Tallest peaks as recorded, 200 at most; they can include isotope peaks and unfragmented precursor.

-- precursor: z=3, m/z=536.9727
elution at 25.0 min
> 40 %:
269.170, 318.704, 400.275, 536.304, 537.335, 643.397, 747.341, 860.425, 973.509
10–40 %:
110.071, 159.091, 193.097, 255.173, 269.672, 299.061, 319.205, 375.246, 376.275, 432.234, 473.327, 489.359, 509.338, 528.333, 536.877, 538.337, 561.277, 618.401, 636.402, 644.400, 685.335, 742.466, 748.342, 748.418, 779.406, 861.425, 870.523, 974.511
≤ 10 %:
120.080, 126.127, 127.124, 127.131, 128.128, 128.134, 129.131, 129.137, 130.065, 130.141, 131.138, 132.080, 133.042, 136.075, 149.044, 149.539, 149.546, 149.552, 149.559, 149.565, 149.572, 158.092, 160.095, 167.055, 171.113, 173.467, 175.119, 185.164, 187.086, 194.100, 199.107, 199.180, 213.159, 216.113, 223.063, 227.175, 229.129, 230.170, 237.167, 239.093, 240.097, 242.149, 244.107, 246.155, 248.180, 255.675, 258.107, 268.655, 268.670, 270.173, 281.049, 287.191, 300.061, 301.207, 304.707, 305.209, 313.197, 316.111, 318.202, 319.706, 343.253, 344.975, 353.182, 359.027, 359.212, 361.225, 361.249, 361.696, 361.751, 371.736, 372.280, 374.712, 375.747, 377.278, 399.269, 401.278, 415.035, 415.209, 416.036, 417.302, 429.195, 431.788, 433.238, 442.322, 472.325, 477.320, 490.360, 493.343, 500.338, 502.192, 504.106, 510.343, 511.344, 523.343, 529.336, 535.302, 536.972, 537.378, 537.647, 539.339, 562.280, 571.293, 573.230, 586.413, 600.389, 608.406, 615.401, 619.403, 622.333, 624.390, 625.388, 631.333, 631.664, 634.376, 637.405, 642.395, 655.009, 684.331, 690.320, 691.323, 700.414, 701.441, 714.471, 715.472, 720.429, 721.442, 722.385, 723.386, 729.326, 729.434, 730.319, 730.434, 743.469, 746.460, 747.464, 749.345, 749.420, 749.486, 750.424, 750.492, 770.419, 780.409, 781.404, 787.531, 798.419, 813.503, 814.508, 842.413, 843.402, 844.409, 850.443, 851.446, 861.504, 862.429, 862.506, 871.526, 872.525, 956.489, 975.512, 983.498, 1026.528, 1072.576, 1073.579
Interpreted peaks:
175.119,y1+
246.155,y2+
432.234,y3+
561.277,y4+
690.320,y5+
747.341,y6+
860.425,y7+
973.509,y8+
1072.576,y9+
287.191,b1+
400.275,b2+
269.170,b3++
636.402,b4+
318.704,b4++
749.486,b5+
375.246,b5++
431.788,b6++
158.092,y1-NH3+
229.129,y2-NH3+
415.209,y3-NH3+
729.326,y6-H2O+
730.319,y6-NH3+
842.413,y7-H2O+
843.402,y7-NH3+
956.489,y8-NH3+
372.280,a2+
509.338,a3+
608.406,a4+
536.972,p+++
171.113,internal-IG
185.164,internal-VL-CO
199.180,internal-LI-CO
213.159,internal-VL
227.175,internal-LI
316.111,internal-GEE
429.195,internal-IGEE
502.192,internal-GEEW
110.071,imm. H
159.091,imm. W
230.170,whole tag
126.127,tag reporter
127.124,tag reporter
127.131,tag reporter
128.128,tag reporter
128.134,tag reporter
129.131,tag reporter
129.137,tag reporter
130.141,tag reporter
131.138,tag reporter
160.095,imm. W isotope
269.672,b3++ isotope
270.173,b3++ 2nd isotope
319.205,b4++ isotope
319.706,b4++ 2nd isotope
375.747,b5++ isotope
401.278,b2+ isotope
433.238,y3+ isotope
510.343,a3+ isotope
562.280,y4+ isotope
637.405,b4+ isotope
691.323,y5+ isotope
748.342,y6+ isotope
749.345,y6+ 2nd isotope
750.492,b5+ isotope
844.409,y7-NH3+ isotope
861.425,y7+ isotope
862.429,y7+ 2nd isotope
974.511,y8+ isotope
975.512,y8+ 2nd isotope
1073.579,y9+ isotope
Leading candidate: [TMT6plex]-GLHVLIGEEWAR [99%]
Theoretical neutral mass: 1607.8987 Da; Share of listed intensity explained: 50%; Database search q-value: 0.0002; Protein match: Acyltransferase MbtK/IucB-like conserved domain-containing protein (CTHT_0021050, G0S3H4); Position in protein: 436-447; Measured neutral mass: 1607.896 Da; Residues whose order the peaks leave open: none

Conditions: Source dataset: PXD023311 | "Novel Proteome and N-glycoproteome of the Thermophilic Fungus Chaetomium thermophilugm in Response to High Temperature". organism=Thermochaetoides thermophila. Sample conditions: strain: CGMCC 3.17990; material: mycelium; medium: CCM medium; time: 3 days growth; temperature: 30, 50 and 55 °C mixed in one TMT set; fraction: 10. Proteins were digested with trypsin. Fragmentation: HCD; instrument: Q Exactive Plus.